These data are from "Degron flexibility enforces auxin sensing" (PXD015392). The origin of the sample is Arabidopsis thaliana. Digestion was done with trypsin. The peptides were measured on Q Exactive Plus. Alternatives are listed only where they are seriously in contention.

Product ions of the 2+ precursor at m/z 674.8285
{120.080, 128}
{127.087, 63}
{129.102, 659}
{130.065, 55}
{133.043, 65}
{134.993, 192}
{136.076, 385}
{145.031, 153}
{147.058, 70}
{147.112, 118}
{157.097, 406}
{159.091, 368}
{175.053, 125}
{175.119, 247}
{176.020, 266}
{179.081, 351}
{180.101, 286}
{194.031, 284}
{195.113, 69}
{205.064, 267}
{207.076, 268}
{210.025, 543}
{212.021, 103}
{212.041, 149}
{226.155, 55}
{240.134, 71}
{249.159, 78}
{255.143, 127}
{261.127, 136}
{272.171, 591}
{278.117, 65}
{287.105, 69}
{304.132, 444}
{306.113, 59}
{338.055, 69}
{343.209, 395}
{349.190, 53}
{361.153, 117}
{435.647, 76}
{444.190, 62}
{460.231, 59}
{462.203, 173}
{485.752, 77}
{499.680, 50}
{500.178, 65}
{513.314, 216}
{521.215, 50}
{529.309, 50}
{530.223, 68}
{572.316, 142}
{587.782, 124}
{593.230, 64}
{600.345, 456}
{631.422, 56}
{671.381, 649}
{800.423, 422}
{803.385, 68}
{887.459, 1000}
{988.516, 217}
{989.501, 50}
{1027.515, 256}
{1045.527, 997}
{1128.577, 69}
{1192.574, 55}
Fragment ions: 175.119 [y1+ +R] | 272.171 [y2+ +P] | 343.209 [y3+ +A] | 513.314 [y5+ +GL] | 600.345 [y6+ +S] | 671.381 [y7+ +A] | 800.423 [y8+ +E] | 887.459 [y9+ +S] | 988.516 [y10+ +T] | 1045.527 [y11+ +G] | 1192.574 [y12+ +M[Oxidation]] | 157.097 [b1+ +[Carbamyl]-I] | 304.132 [b2+ +M[Oxidation]] | 361.153 [b3+ +G] | 462.203 [b4+ +T] | 255.143 [y2-NH3+] | 485.752 [y10-H2O++] | 1027.515 [y11-H2O+] | 587.782 [y12-H2O++] | 240.134 [b2-CH4SO+] | 444.190 [b4-H2O+] | 129.102 [a1+] | 205.064 [M[Oxidation]G internal] | 306.113 [M[Oxidation]GT internal]
Candidate sequences:
* [Carbamyl]-IM[Oxidation]GTSEASGLAPR	0.85
Calculated mass: 1347.6453 Da
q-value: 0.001